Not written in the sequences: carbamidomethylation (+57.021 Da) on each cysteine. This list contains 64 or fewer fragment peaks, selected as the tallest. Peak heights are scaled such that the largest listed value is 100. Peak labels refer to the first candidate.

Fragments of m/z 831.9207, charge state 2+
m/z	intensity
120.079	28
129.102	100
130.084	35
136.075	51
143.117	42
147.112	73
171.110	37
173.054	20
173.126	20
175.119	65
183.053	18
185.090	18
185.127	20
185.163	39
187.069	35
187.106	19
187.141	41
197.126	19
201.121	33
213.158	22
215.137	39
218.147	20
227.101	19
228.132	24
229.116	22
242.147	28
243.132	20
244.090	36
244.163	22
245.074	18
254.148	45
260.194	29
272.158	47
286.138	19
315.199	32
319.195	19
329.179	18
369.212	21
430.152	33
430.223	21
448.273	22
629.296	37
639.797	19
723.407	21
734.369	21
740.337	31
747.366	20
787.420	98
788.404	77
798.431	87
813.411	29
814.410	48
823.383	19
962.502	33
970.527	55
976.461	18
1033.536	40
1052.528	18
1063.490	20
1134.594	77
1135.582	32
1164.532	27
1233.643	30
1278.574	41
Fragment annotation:
* 147.112 = y1
* 218.147 = y2
* 319.195 = y3
* 740.337 = y6
* 976.461 = y8
* 1063.490 = y9
* 1164.532 = y10
* 1278.574 = y11
* 639.797 = y11 2+
* 171.110 = b2
* 272.158 = b3
* 1052.528 = b10
* 129.102 = y1-H2O
* 130.084 = y1-NH3
* 201.121 = y2-NH3
* 430.223 = y4-H2O
* 254.148 = b3-H2O
* 143.117 = a2
* 244.163 = a3
* 823.383 = p-NH3 2+
* 329.179 = int(TIN)
* 136.075 = imm(Y)
Call: GITINTSHVEYETAK (confidence 99%)
Molecular formula: C72H115N19O26
Monoisotopic mass: 1661.8261 Da
Backbone bonds with an ion: 11 of 14
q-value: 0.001
Neutral mass: 1661.827 Da
Residues the ladder does not order: G1-I2, H8-V9, Y11-E12

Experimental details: Proteolytic enzyme: trypsin. The instrument was Q Exactive Plus, and the fragmentation method was HCD.